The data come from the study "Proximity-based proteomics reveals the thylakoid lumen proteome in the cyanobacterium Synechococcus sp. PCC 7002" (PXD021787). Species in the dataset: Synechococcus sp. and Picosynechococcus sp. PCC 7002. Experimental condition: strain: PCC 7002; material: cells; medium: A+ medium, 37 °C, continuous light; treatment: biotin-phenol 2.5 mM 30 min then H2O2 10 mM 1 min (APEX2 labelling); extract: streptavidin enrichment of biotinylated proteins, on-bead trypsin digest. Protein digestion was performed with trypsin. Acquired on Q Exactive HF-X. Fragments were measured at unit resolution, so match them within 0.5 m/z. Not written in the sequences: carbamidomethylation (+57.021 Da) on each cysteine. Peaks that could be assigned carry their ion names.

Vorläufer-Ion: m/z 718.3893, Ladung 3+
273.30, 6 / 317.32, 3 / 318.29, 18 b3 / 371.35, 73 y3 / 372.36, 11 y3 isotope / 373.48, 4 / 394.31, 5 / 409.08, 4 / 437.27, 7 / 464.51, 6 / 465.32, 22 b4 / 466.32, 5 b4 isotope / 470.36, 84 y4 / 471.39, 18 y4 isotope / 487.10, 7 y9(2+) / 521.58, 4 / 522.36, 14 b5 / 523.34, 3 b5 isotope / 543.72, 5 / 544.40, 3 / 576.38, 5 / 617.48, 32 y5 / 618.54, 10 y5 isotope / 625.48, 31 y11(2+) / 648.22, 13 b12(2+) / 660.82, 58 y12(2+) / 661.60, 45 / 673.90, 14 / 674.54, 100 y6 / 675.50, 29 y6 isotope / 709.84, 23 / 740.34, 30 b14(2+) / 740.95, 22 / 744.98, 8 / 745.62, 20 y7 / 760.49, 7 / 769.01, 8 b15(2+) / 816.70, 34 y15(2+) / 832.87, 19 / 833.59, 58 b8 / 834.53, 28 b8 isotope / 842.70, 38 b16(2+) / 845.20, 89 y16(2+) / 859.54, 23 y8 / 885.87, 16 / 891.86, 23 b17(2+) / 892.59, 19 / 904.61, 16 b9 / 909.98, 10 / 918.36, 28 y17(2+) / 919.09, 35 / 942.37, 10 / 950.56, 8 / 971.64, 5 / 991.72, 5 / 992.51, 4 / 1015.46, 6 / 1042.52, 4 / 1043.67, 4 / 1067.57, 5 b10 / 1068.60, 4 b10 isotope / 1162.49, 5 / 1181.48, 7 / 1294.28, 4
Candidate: GFIFGPTLAYNLNAGFVPVR (prob. 99%)
PTMs: none; Precursor mass error: -0.4 ppm; Explained intensity: 74%; Cleavages seen: 13 of 19; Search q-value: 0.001; Protein: Adenine phosphoribosyltransferase (apt, B1XL39); Position in protein: 61-80